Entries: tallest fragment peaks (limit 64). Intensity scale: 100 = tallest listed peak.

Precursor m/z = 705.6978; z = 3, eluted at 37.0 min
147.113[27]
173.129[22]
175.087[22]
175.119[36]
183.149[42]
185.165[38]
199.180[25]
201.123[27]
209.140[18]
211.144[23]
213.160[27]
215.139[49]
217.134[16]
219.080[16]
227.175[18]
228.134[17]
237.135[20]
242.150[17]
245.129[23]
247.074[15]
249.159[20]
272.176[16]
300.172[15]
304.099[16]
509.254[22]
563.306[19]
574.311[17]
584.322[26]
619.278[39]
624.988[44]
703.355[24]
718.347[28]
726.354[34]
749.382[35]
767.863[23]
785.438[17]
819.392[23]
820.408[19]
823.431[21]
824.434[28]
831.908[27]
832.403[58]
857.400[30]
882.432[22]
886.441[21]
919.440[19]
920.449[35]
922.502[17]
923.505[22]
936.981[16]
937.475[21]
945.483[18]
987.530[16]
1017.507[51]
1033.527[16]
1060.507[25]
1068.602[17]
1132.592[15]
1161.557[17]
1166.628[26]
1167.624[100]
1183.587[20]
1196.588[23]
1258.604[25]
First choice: ELPLKGDSFELHWSITDK
Posterior probability: 0.99
Calculated mass: 2114.0684 Da
Explained intensity: 21%
Cleavages seen: 8 of 17
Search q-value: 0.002
Neutral mass: 2114.072 Da
Cleavage: one end was not made by the enzyme
Residues the ladder does not order: E1-L2, P3-L4, G6-L11, I15-D17
Interpreted peaks:
147.113[27] [y1]
173.129[22] [?]
175.087[22] [?]
175.119[36] [?]
183.149[42] [?]
185.165[38] [?]
199.180[25] [?]
201.123[27] [?]
209.140[18] [?]
211.144[23] [?]
213.160[27] [?]
215.139[49] [a2]
217.134[16] [?]
219.080[16] [?]
227.175[18] [?]
228.134[17] [?]
237.135[20] [?]
242.150[17] [?]
245.129[23] [?]
247.074[15] [?]
249.159[20] [?]
272.176[16] [?]
300.172[15] [?]
304.099[16] [?]
509.254[22] [?]
563.306[19] [y5]
574.311[17] [?]
584.322[26] [?]
619.278[39] [?]
624.988[44] [y16^3+]
703.355[24] [?]
718.347[28] [?]
726.354[34] [?]
749.382[35] [y6]
767.863[23] [y13^2+]
785.438[17] [?]
819.392[23] [?]
820.408[19] [b14^2+]
823.431[21] [b8-NH3]
824.434[28] [?]
831.908[27] [y14^2+]
832.403[58] [?]
857.400[30] [?]
882.432[22] [?]
886.441[21] [y7]
919.440[19] [?]
920.449[35] [?]
922.502[17] [?]
923.505[22] [?]
936.981[16] [y16^2+]
937.475[21] [y16^2+ M+1]
945.483[18] [?]
987.530[16] [?]
1017.507[51] [?]
1033.527[16] [?]
1060.507[25] [?]
1068.602[17] [?]
1132.592[15] [?]
1161.557[17] [?]
1166.628[26] [?]
1167.624[100] [?]
1183.587[20] [?]
1196.588[23] [?]
1258.604[25] [y10-NH3]

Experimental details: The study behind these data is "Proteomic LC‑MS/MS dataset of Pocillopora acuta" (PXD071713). The biological material was derived from Pocillopora acuta. Pools of 10 larvae extracted with TFA and neutralised with Tris, reduced (TCEP), alkylated (chloroacetamide), trypsin-digested and C18-desalted. NanoLC on CSH C18 with a 45 min gradient, Q Exactive HF, positive ESI, Top20 DDA. Recorded for this sample: material: whole larvae (pool of 10); time: stage 4 settler. The protease here was trypsin. Precursors were fragmented using HCD; instrument: Q Exactive HF.